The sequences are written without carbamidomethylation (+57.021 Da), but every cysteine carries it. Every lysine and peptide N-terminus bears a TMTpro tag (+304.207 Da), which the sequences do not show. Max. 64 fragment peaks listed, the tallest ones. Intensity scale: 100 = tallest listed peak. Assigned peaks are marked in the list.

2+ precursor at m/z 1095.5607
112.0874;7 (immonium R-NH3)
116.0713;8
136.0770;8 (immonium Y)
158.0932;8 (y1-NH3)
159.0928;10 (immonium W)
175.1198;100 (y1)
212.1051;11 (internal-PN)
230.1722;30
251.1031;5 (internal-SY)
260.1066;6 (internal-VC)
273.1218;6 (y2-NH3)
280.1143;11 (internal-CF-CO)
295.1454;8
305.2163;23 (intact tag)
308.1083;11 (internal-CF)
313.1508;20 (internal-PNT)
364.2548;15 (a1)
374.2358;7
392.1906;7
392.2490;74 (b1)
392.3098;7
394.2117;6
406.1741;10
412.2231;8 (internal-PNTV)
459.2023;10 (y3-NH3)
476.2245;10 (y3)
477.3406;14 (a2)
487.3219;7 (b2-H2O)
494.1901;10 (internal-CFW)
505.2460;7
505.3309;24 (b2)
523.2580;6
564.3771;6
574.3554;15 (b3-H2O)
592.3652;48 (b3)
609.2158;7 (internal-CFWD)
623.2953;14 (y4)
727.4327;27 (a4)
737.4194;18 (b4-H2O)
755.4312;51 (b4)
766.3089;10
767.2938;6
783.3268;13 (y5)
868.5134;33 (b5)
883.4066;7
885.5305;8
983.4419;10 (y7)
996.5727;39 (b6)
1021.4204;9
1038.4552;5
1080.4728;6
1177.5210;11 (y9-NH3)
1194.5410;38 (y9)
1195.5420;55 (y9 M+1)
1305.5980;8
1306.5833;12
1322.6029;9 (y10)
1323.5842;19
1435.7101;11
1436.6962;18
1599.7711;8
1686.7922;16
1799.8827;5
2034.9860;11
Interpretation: SISYIQPNTVCFWDR
Certainty: near certain
Other contenders: nothing close
Error: +7.7 ppm | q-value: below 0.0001 | Protein: Myeloid-associated differentiation marker (Myadm, O35682) | Protein positions: 276-290 | Protein's organism: Mus musculus | Precursor neutral mass: 2189.107 Da

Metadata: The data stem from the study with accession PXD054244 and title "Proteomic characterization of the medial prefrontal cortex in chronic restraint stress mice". The origin of the sample is Mus musculus. Sample conditions: material: medial prefrontal cortex. The protease here was trypsin. Spectra from Orbitrap Fusion Lumos.